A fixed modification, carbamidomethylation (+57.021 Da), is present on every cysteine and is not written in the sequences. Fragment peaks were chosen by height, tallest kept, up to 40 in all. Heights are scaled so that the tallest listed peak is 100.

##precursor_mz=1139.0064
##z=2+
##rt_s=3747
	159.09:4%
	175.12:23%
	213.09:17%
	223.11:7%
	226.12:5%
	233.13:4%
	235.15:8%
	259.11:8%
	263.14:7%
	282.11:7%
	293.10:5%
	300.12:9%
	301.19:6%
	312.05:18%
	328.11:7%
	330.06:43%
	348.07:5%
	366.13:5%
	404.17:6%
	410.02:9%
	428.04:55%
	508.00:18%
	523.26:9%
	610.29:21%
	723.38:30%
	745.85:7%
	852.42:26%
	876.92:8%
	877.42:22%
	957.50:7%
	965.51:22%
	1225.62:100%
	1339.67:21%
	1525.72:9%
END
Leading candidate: SYDPDSSWNPYLELSANYR
Conf.: very high, 99%
Lower-ranked matches: -
Chemical formula: C102H141N25O35 | Error: -1.7 ppm | Bonds covered: 10 of 18 | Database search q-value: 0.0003 | Stretches of unproven order: S1-D3, P4-S7, P10-Y11, A16-Y18
Interpreted peaks: 159.09 -> immonium W; 175.12 -> y1+; 213.09 -> internal DP; 223.11 -> a2+; 282.11 -> internal PDS-H2O; 300.12 -> internal PDS; 328.11 -> internal DPD; 366.13 -> b3+; 523.26 -> y4+; 610.29 -> y5+; 723.38 -> y6+; 852.42 -> y7+; 965.51 -> y8+; 1225.62 -> y10+; 1339.67 -> y11+; 1525.72 -> y12+

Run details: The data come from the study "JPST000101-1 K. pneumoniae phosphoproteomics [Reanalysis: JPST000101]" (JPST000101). The specimen is from Klebsiella pneumoniae. Phosphoproteomics of bacteria using a phosphopeptide enrichment protocol designed to identify over 1000 phosphopeptides from a single bacterial sample, used to define serine/threonine phosphorylation motifs. The sample: extract: phosphopeptide enrichment. The protein sample was treated with trypsin for digestion. Spectrometer: TripleTOF 5600.